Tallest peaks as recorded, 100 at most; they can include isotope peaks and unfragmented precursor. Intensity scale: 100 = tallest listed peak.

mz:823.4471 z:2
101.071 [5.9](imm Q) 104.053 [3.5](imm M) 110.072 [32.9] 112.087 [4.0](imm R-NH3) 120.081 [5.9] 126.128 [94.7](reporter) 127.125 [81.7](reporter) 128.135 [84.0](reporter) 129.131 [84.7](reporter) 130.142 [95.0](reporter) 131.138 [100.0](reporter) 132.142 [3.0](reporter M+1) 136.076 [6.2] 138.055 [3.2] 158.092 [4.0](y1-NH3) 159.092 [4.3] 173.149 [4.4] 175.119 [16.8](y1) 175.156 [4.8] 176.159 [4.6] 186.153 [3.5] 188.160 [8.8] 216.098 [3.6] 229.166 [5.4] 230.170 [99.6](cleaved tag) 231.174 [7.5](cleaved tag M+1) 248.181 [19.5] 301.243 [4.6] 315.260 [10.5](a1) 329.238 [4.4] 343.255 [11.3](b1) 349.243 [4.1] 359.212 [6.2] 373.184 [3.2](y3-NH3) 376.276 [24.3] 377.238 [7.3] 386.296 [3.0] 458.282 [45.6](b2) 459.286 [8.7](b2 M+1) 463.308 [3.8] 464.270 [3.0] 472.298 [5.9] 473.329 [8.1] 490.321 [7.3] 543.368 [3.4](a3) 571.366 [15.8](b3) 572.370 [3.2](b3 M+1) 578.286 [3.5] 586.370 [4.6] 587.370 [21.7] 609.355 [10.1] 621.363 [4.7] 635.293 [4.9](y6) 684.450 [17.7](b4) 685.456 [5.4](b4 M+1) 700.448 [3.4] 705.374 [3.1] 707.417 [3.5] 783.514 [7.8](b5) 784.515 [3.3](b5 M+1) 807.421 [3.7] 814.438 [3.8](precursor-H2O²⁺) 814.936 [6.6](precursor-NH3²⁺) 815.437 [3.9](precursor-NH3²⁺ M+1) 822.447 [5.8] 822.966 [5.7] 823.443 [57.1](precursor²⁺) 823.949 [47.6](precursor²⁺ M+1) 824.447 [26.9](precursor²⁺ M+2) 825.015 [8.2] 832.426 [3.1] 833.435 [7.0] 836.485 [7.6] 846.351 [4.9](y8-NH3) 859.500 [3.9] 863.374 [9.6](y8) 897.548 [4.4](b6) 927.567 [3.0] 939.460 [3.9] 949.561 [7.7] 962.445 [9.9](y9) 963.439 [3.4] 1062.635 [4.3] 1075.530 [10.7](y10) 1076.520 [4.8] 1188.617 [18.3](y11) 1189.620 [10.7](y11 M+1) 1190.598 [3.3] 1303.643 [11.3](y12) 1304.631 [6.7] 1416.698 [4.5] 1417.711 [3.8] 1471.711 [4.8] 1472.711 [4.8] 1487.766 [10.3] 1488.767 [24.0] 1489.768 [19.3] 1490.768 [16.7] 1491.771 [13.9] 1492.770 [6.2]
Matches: {"[+229.1629]-IDILVNNGGMSQR": "very high"}
Chemical formula: C66[13C]4H121N20[15N]O22S; Calculated mass: 1644.8820 Da; Error: -1.4 ppm; Explained intensity: 71%; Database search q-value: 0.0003; Observed mass: 1644.880 Da; Order not fixed by the main ion series: G8-Q12

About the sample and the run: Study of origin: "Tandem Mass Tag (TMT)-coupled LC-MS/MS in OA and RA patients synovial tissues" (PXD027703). The sample material stems from Homo sapiens. Digestion was done with trypsin. Mass spectrometer Q Exactive, fragmentation HCD.